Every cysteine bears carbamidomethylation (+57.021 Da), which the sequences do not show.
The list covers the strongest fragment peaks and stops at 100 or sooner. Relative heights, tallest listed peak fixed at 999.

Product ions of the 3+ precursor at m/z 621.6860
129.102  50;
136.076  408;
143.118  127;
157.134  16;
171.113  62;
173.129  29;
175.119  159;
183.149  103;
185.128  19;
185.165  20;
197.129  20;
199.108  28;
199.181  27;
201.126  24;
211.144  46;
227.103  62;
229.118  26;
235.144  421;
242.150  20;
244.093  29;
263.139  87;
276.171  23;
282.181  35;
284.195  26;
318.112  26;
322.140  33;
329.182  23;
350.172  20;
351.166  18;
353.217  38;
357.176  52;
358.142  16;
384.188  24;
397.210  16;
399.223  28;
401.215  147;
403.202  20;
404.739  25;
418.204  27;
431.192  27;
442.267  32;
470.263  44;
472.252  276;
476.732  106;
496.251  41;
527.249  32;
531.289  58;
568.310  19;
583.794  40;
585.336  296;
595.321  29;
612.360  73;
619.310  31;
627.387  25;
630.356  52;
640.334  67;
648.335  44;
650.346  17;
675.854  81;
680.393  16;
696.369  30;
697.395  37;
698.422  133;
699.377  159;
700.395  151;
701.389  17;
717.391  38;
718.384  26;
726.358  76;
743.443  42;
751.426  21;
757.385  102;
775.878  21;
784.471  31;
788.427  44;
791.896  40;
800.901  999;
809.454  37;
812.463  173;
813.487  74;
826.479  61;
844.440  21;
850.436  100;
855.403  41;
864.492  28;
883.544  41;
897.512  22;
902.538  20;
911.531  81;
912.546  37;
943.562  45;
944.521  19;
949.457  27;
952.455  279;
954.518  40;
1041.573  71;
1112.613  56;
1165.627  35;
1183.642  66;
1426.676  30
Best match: GLLDAPIAASGAQLIAPER (high, 99%)
Molecular formula: C82H139N23O26; Calculated monoisotopic mass: 1862.0262 Da; Observed mass: 1862.036 Da; Order not fixed by the main ion series: G1-L2, P6-I7, P17-E18
Peak labels: 143.118: a2, 171.113: b2, 175.119: y1, 282.181: int. API, 284.195: b3, 353.217: int. APIA, 384.188: y3-NH3, 397.210: int. LDAP, 399.223: b4, 401.215: y3, 404.739: y7-H2O++, 442.267: a5, 470.263: b5, 472.252: y4, 568.310: y5-NH3, 585.336: y5, 680.393: b7, 697.395: y14++, 698.422: y6, 751.426: b8, 809.454: y7-NH3, 826.479: y7, 897.512: y8, 954.518: y9, 1041.573: y10, 1112.613: y11, 1165.627: b13, 1183.642: y12

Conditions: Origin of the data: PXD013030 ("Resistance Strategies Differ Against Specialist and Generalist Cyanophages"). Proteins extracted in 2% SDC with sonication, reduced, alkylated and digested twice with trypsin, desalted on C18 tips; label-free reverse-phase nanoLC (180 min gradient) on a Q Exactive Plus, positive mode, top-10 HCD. Experimental condition: organism: Synechococcus; treatment: cyanophage infection. Digestion: trypsin. Ion dissociation was performed by HCD.